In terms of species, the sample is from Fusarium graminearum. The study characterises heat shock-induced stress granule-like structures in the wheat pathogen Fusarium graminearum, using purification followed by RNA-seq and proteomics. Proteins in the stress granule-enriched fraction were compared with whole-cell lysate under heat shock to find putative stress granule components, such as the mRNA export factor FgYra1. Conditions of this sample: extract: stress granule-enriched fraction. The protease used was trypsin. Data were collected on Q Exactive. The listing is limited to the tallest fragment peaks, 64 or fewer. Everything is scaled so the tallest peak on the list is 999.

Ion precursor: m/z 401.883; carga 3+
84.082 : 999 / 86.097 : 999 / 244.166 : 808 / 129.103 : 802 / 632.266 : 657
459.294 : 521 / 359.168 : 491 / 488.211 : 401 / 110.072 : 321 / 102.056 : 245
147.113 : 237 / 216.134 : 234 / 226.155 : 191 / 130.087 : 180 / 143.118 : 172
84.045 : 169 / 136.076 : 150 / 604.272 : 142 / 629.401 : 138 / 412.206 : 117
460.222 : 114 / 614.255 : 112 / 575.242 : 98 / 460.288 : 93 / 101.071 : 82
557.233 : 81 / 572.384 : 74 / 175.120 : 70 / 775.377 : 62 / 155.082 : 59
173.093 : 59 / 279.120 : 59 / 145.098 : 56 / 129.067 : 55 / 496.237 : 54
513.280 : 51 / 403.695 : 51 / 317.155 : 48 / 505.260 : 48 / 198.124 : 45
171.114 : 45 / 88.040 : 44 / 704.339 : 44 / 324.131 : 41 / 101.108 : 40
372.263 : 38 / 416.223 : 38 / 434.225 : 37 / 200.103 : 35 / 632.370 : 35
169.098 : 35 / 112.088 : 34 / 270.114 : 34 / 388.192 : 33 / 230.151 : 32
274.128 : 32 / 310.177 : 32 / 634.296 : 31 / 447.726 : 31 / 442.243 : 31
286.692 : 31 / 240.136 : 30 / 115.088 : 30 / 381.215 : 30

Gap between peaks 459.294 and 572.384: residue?
The match is leucine or isoleucine (L/I): gap 113.090, residue mass 113.084.

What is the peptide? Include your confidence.
#1 RSDESGISKPK, 99%

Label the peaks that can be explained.
84.05 -> imm(E-H2O) | 84.08 -> imm(K-NH3) | 86.10 -> imm(L/I) | 88.04 -> imm(D) | 101.11 -> imm(K) | 102.06 -> imm(E) | 112.09 -> imm(R-NH3) | 129.10 -> y1-H2O | 130.09 -> y1-NH3 | 143.12 -> internal GI-CO | 147.11 -> y1 | 171.11 -> internal GI | 198.12 -> internal SK-H2O | 216.13 -> internal SK | 226.16 -> y2-H2O | 230.15 -> y4^2 | 244.17 -> y2 | 279.12 -> b5-H2O^2 | 286.69 -> y5^2 | 359.17 -> b3 | 372.26 -> y3 | 459.29 -> y4 | 488.21 -> b4 | 557.23 -> b5-H2O | 572.38 -> y5 | 575.24 -> b5 | 604.27 -> a6 | 614.26 -> b6-H2O | 629.40 -> y6 | 632.27 -> b6

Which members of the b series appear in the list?
b3, b4, b5 and b6.

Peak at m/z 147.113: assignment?
The peak at m/z 147.113 is the ion y1, which here means the last residue (K), charge 1+.

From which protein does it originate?
Ribosomal protein eL8/eL30/eS12/Gadd45 domain-containing protein (MDCFG202_LOCUS434198, A0A2H3G565, Gibberella zeae), residues 16 to 26; the same sequence is also encoded elsewhere (other genes: 1).

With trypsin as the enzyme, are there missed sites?
Uncut after R1; total 1.